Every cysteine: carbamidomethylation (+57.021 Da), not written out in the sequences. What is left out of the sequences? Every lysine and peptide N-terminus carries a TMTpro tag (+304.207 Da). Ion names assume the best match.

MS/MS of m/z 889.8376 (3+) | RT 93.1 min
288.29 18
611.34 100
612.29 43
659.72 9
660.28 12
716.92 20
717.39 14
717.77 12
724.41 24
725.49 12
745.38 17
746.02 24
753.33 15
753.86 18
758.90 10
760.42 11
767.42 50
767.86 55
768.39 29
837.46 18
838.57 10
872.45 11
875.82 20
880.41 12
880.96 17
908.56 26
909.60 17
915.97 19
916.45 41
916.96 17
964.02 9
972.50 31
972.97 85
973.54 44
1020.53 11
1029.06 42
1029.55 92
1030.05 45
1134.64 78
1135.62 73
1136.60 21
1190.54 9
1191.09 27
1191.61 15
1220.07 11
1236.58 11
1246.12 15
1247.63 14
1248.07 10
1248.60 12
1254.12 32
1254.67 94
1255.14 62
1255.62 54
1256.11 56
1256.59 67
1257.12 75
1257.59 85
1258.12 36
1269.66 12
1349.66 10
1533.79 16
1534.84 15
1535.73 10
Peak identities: 288.29 (y2 +LR); 611.34 (y5 +PPE); 724.41 (y6 +L); 837.46 (y7 +L); 908.56 (y8 +A); 1134.64 (y10 +PE); 1349.66 (y12 +NT); 760.42 (b3 +WLR); 716.92 (b9^2); 1533.79 (b10 +T); 767.86 (b10^2); 880.96 (b12^2 +PE); 916.45 (b13^2 +A); 972.97 (b14^2 +L); 1029.55 (b15^2 +L); 1191.09 (b18^2 +PPE); 1247.63 (b19^2 +L); 612.29 (y5 isotope); 725.49 (y6 isotope); 838.57 (y7 isotope); 909.60 (y8 isotope); 1534.84 (b10 isotope)
Sequence: WLRPVAYQNTPEALLPPELR
ID confidence: 99%
Not ruled out: n/a
Modified residues: only the fixed ones
Cleavages seen: 10 of 19
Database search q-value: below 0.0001
Organism: Streptomyces formicae

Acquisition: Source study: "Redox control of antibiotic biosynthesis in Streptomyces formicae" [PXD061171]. Taxon: Streptomyces formicae. Sample conditions: material: whole-cell biomass; medium: SFM agar; time: 5 days growth. Protease for the digest: trypsin. Peptides were fragmented with CID and the spectra were recorded on Orbitrap Eclipse. MS2 resolution: low (0.5 m/z tolerance).